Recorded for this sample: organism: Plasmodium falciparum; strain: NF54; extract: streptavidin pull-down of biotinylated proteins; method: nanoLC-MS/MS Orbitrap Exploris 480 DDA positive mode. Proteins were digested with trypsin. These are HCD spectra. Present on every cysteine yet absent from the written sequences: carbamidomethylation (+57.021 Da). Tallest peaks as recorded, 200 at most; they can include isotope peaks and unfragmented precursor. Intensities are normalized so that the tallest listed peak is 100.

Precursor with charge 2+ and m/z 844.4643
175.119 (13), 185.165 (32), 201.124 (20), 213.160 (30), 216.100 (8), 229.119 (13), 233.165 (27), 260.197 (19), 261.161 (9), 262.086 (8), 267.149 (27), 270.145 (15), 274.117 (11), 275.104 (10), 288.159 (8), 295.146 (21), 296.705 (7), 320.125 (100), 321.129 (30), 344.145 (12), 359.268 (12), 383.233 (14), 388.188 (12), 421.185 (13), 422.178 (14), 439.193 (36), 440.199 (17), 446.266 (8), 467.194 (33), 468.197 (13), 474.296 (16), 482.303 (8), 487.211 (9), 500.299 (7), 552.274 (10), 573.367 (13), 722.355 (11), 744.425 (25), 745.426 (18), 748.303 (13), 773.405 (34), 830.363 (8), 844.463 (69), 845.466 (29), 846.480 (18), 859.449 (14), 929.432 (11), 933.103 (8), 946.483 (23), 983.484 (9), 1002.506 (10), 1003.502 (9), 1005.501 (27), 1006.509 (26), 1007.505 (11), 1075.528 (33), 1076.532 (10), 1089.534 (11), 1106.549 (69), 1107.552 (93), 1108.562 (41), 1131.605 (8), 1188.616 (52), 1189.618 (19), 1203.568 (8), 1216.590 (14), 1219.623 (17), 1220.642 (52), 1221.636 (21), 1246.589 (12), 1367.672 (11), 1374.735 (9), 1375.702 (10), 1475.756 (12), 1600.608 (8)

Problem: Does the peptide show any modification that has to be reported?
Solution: Modifications to report: none.

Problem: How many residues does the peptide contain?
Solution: Peptide length = 16 residues.

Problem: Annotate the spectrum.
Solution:
m/z 844.463: precursor^2+
m/z 1188.616: y11
m/z 1075.528: y10
m/z 185.165: a2
m/z 213.160: b2
m/z 946.483: y9
m/z 260.197: y2
m/z 1189.618: y11 isotope
m/z 383.233: b4-H2O
m/z 859.449: y8
m/z 1475.756: y14
m/z 1076.532: y10 isotope
m/z 1374.735: y13
m/z 446.266: y4
m/z 482.303: b5-H2O
m/z 500.299: b5

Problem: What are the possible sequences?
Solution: VLTSVIESAQDVADLK
Match confidence: near certain, 99%

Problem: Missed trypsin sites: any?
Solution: No, none.

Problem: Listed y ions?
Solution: y2, y4, y8, y9, y10, y11, y13 and y14.

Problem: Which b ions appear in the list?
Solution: b2 and b5.